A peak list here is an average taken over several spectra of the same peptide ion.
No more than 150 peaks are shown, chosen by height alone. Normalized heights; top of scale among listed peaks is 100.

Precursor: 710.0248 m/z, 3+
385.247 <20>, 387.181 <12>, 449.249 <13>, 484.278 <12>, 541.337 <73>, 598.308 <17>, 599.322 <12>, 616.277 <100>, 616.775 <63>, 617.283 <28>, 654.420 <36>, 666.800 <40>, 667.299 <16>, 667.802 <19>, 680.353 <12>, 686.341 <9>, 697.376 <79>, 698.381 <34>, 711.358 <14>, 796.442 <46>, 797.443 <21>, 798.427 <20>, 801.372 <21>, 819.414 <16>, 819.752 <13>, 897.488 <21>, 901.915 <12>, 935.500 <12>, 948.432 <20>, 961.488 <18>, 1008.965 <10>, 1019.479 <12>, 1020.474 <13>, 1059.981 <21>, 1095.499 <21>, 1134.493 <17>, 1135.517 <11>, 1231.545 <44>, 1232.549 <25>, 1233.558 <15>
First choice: LQQLDVVTPDAFDNVYYK - 99%
Modifications: none
Intensity explained: 67%
Bond coverage: 9 of 17
Identified fragments: 598.31 (b5), 599.32 (b5 iso1), 616.28 (y10(2+)), 616.78 (y10(2+) iso1), 617.28 (y10(2+) iso2), 666.80 (y11(2+)), 667.30 (y11(2+) iso1), 667.80 (y11(2+) iso2), 680.35 (b6-NH3), 686.34 (y5), 697.38 (b6), 698.38 (b6 iso1), 796.44 (b7), 797.44 (b7 iso1), 801.37 (y6), 897.49 (b8), 948.43 (y7), 1019.48 (y8), 1020.47 (y8 iso1), 1134.49 (y9), 1231.55 (y10), 1232.55 (y10 iso1), 1233.56 (y10 iso2)

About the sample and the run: Species of origin: Zea mays. Tandem mass spectra were obtained by CID.